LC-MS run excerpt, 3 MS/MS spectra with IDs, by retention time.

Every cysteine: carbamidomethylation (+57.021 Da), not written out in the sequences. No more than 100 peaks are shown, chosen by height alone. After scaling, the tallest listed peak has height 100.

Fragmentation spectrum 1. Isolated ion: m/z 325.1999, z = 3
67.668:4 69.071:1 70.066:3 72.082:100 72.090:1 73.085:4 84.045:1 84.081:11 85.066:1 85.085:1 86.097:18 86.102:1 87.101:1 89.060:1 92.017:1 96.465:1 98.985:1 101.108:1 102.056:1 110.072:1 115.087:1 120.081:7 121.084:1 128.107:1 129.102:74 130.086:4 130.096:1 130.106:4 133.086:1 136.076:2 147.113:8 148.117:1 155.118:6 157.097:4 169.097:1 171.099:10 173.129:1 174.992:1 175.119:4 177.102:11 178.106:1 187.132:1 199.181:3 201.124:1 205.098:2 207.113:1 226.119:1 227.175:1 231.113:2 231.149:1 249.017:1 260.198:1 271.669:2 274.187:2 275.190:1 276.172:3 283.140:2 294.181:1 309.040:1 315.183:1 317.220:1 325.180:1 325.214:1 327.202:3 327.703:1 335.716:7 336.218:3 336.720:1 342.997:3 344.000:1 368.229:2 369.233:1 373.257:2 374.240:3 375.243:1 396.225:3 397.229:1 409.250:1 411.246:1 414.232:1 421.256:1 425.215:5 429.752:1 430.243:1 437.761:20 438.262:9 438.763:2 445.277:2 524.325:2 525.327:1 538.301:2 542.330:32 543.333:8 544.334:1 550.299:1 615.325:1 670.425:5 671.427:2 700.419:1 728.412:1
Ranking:
1. VGFKPAGGIK (confidence 0.99)
Molecular formula: C46H76N12O11; Residues whose order the peaks leave open: none
Fragment annotation:
70.07,Imm-P
72.08,Imm-V
73.09,Imm-V isotope
84.08,Imm-K-NH3
85.09,Imm-K-NH3 isotope
86.10,Imm-L/I
87.10,Imm-L/I isotope
101.11,Imm-K
120.08,Imm-F
121.08,Imm-F isotope
129.10,a2
130.09,y1-NH3
130.11,a2 isotope
147.11,y1
148.12,y1 isotope
157.10,b2
169.10,internal-PA
177.10,internal-GF-CO
178.11,internal-GF-CO isotope
205.10,internal-GF
226.12,internal-PAG
260.20,y2
271.67,y6^2
276.17,a3
283.14,internal-PAGG
317.22,y3
327.20,y7-NH3^2
327.70,y7-NH3^2 isotope
335.72,y7^2
336.22,y7^2 isotope
336.72,y7^2 2nd isotope
374.24,y4
375.24,y4 isotope
396.23,internal-PAGGI
397.23,internal-PAGGI isotope
409.25,y8^2
430.24,internal-GFKP
437.76,y9^2
438.26,y9^2 isotope
438.76,y9^2 2nd isotope
445.28,y5
542.33,y6
543.33,y6 isotope
544.33,y6 2nd isotope
670.43,y7
671.43,y7 isotope

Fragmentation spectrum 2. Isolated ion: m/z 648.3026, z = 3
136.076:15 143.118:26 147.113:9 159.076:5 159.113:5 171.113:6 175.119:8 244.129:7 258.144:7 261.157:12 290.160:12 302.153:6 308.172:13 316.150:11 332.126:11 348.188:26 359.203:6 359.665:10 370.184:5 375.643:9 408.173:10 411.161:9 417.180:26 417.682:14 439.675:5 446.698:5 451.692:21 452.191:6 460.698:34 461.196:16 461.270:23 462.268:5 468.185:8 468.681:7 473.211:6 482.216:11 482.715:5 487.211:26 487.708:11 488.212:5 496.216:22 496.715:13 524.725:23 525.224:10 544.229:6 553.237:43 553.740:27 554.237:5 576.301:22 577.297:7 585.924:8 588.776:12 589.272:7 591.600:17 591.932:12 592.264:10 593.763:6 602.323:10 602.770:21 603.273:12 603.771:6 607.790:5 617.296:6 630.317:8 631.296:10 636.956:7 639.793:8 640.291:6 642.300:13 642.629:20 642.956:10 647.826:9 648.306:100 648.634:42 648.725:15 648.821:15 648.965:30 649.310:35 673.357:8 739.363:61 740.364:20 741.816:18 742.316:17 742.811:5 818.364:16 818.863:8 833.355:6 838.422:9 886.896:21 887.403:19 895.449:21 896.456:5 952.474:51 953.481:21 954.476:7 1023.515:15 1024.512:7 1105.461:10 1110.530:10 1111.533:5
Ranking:
1. GIHGEHSDSAGGVYDISNK (confidence 0.99)
Molecular formula: C81H123N25O31; Taxon: Pristionchus pacificus; Residues whose order the peaks leave open: G1-I2, G4-H6
Fragment annotation:
136.08,Imm-Y
143.12,a2
147.11,y1
159.08,internal-SA
171.11,b2
244.13,y2-NH3
261.16,y2
290.16,b3-H2O
308.17,b3
316.15,b6^2
348.19,y3
359.67,b7^2
370.18,y6^2
408.17,b8-H2O^2
411.16,internal-GEHS
417.18,b8^2
417.68,b8^2 isotope
451.69,b9-H2O^2
452.19,b9-H2O^2 isotope
460.70,b9^2
461.20,b9^2 isotope
461.27,y4
487.21,b10-H2O^2
487.71,b10-H2O^2 isotope
488.21,b10-H2O^2 2nd isotope
496.22,b10^2
496.72,b10^2 isotope
524.73,b11^2
525.22,b11^2 isotope
544.23,b12-H2O^2
553.24,b12^2
553.74,b12^2 isotope
554.24,b12^2 2nd isotope
576.30,y5
591.60,y17^3
591.93,y17^3 isotope
592.26,y17^3 2nd isotope
593.76,b13-H2O^2
602.77,b13^2
603.27,b13^2 isotope
603.77,b13^2 2nd isotope
631.30,b6
642.30,prec-H2O^3
642.63,prec-NH3^3
648.31,prec^3
739.36,y6
740.36,y6 isotope
741.82,b15^2
742.32,b15^2 isotope
742.81,b15^2 2nd isotope
818.36,y16^2
818.86,y16^2 isotope
833.36,b8
838.42,y7
886.90,y17^2
887.40,y17^2 isotope
895.45,y8
896.46,y8 isotope
952.47,y9
953.48,y9 isotope
954.48,y9 2nd isotope
1023.52,y10
1024.51,y10 isotope
1105.46,b12
1110.53,y11
1111.53,y11 isotope

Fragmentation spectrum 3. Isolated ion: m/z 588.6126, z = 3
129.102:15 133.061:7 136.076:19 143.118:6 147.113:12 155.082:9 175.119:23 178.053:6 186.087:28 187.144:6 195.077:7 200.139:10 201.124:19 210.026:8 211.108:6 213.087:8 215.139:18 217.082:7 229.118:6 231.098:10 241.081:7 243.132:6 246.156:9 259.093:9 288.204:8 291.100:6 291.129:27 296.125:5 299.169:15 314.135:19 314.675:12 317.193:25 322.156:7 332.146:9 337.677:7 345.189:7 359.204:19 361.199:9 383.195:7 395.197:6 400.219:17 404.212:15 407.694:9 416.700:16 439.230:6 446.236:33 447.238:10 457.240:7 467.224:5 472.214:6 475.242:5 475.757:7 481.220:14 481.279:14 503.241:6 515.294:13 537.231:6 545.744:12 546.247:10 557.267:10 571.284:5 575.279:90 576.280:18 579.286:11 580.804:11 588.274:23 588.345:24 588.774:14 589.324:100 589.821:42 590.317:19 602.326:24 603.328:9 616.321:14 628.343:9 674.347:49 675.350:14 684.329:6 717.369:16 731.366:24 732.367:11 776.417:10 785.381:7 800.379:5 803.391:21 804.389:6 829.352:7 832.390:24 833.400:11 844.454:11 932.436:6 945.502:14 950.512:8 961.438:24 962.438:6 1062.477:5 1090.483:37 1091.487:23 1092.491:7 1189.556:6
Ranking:
1. FGRPSATDEEVEEAAR (confidence 0.99)
Molecular formula: C73H114N22O29; Taxon: Pristionchus pacificus; Residues whose order the peaks leave open: F1-R3, P4-A6
Fragment annotation:
175.12,y1
201.12,internal-EV-CO
211.11,internal-EV-H2O
217.08,internal-TD
229.12,internal-EV
231.10,internal-EE-CO
241.08,internal-EE-H2O
246.16,y2
259.09,internal-EE
317.19,y3
337.68,y6^2
361.20,b3
407.69,b8-H2O^2
416.70,b8^2
446.24,y4
447.24,y4 isotope
472.21,b9-H2O^2
481.22,b9^2
537.23,b10-NH3^2
545.74,b10^2
546.25,b10^2 isotope
557.27,y5-H2O
575.28,y5
576.28,y5 isotope
616.32,b6
674.35,y6
675.35,y6 isotope
717.37,b7
785.38,y7-H2O
803.39,y7
804.39,y7 isotope
832.39,b8
833.40,b8 isotope
932.44,y8
961.44,b9
962.44,b9 isotope
1090.48,b10
1091.49,b10 isotope
1092.49,b10 2nd isotope
1189.56,b11

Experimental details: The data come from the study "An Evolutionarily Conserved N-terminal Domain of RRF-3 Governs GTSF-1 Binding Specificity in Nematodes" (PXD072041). Species listed for the study: Caenorhabditis briggsae and Pristionchus pacificus. Protease for the digest: trypsin. Data were collected with HCD fragmentation on Q Exactive Plus.